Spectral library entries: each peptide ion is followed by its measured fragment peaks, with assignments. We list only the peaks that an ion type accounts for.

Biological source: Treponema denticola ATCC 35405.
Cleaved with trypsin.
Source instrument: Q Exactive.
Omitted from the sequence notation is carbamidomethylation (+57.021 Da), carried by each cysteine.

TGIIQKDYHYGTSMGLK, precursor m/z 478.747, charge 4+
mz:129.102 ab:779 y1-H2O+
mz:130.086 ab:394 y1-NH3+
mz:131.081 ab:94 a2+
mz:136.076 ab:999 immonium Y
mz:147.113 ab:392 y1+
mz:159.076 ab:91 b2+
mz:244.166 ab:55 a3+
mz:260.197 ab:112 y2+
mz:317.218 ab:104 y3+
mz:497.246 ab:29 y9++
mz:544.252 ab:28 internal KDYH
mz:693.363 ab:138 y7+
mz:856.423 ab:139 y8+
mz:993.480 ab:59 y9+
Conf.: secure

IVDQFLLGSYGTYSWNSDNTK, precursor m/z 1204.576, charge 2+
mz:120.081 ab:162 immonium F
mz:129.102 ab:119 y1-H2O+
mz:136.076 ab:182 immonium Y
mz:147.113 ab:117 y1+
mz:159.092 ab:118 immonium W
mz:185.165 ab:513 a2+
mz:213.160 ab:537 b2+
mz:215.102 ab:105 internal VD
mz:216.098 ab:86 internal NT
mz:227.175 ab:136 internal LL
mz:233.165 ab:168 internal FL-CO
mz:244.093 ab:974 internal DQ
mz:248.139 ab:89 internal QF-CO
mz:248.161 ab:151 y2+
mz:261.159 ab:394 internal FL
mz:274.118 ab:93 internal SW
mz:276.134 ab:239 internal QF
mz:328.186 ab:291 b3+
mz:343.161 ab:394 internal VDQ
mz:345.175 ab:100 y3-NH3+
mz:362.203 ab:324 y3+
mz:374.243 ab:206 internal FLL
mz:389.218 ab:270 internal QFL
mz:391.161 ab:999 internal DQF
mz:456.245 ab:242 b4+
mz:459.223 ab:105 y4-H2O+
mz:477.230 ab:221 y4+
mz:490.229 ab:270 internal VDQF
mz:504.245 ab:558 internal DQFL
mz:564.262 ab:512 y5+
mz:575.318 ab:183 a5+
mz:585.303 ab:95 b5-H2O+
mz:586.290 ab:109 b5-NH3+
mz:603.313 ab:436 b5+
mz:661.279 ab:183 y6-NH3+
mz:678.305 ab:625 y6+
mz:716.398 ab:148 b6+
mz:864.383 ab:298 y7+
mz:934.395 ab:91 y8-NH3+
mz:951.415 ab:438 y8+
mz:1114.478 ab:158 y9+
mz:1272.549 ab:247 y11+
mz:1435.611 ab:117 y12+
mz:1522.638 ab:89 y13+
mz:1579.665 ab:267 y14+
mz:1692.747 ab:118 y15+
Conf.: secure

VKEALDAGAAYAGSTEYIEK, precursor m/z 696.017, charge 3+
mz:129.066 ab:55 internal AG
mz:129.102 ab:360 y1-H2O+
mz:130.086 ab:69 y1-NH3+
mz:136.076 ab:999 immonium Y
mz:147.113 ab:136 y1+
mz:157.134 ab:79 internal AL-CO
mz:185.128 ab:36 internal AL
mz:200.103 ab:50 internal AGA
mz:201.123 ab:37 internal LD-CO
mz:207.113 ab:160 internal AY-CO
mz:228.170 ab:35 b2+
mz:229.118 ab:41 internal LD
mz:231.097 ab:57 internal TE
mz:235.107 ab:78 internal AY
mz:249.160 ab:59 internal YI-CO
mz:258.145 ab:117 y2-H2O+
mz:276.155 ab:116 y2+
mz:277.155 ab:48 internal YI
mz:293.113 ab:47 internal EY
mz:315.131 ab:38 internal DAGA
mz:375.153 ab:37 internal GSTE
mz:389.239 ab:101 y3+
mz:394.161 ab:54 internal TEY
mz:541.338 ab:33 b5+
mz:552.303 ab:135 y4+
mz:656.364 ab:41 b6+
mz:681.344 ab:62 y5+
mz:782.395 ab:51 y6+
mz:784.419 ab:91 b8+
mz:855.456 ab:124 b9+
mz:869.427 ab:56 y7+
mz:997.484 ab:136 y9+
mz:1089.558 ab:31 b11+
mz:1160.555 ab:40 y10+
Conf.: secure

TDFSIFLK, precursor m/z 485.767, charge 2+
mz:120.081 ab:999 immonium F
mz:129.102 ab:327 y1-H2O+
mz:130.086 ab:211 y1-NH3+
mz:147.113 ab:371 y1+
mz:173.128 ab:114 internal SI-CO
mz:183.112 ab:17 internal SI-H2O
mz:189.087 ab:395 a2+
mz:199.071 ab:45 b2-H2O+
mz:201.123 ab:178 internal SI
mz:207.112 ab:58 internal FS-CO
mz:217.081 ab:336 b2+
mz:217.096 ab:24 internal FS-H2O
mz:233.165 ab:208 internal IF-CO
mz:235.107 ab:232 internal FS
mz:242.186 ab:59 y2-H2O+
mz:260.197 ab:300 y2+
mz:261.160 ab:156 internal IF
mz:263.102 ab:71 internal DF
mz:330.181 ab:328 internal FSI-H2O
mz:332.124 ab:133 internal DFS-H2O
mz:346.139 ab:15 b3-H2O+
mz:348.191 ab:314 internal FSI
mz:350.135 ab:104 internal DFS
mz:374.242 ab:14 internal IFL
mz:407.265 ab:295 y3+
mz:433.170 ab:16 b4-H2O+
mz:463.217 ab:18 internal DFSI
mz:495.259 ab:57 internal FSIF
mz:520.347 ab:72 y4+
mz:607.382 ab:157 y5+
mz:754.449 ab:113 y6+
mz:869.478 ab:37 y7+
Conf.: secure

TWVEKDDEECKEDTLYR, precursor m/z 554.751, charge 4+
mz:133.043 ab:501 immonium C(cam)
mz:136.076 ab:498 immonium Y
mz:159.092 ab:468 immonium W
mz:175.120 ab:540 y1+
mz:260.139 ab:999 a2+
mz:288.134 ab:309 b2+
mz:321.156 ab:135 y2-NH3+
mz:338.182 ab:298 y2+
mz:451.267 ab:205 y3+
mz:542.757 ab:161 y8++
mz:552.314 ab:554 y4+
mz:667.342 ab:516 y5+
mz:729.313 ab:159 y11++
mz:778.378 ab:128 y6-H2O+
mz:786.825 ab:227 y12++
mz:796.383 ab:723 y6+
mz:850.875 ab:264 y13++
mz:924.479 ab:271 y7+
mz:1084.507 ab:182 y8+
Conf.: secure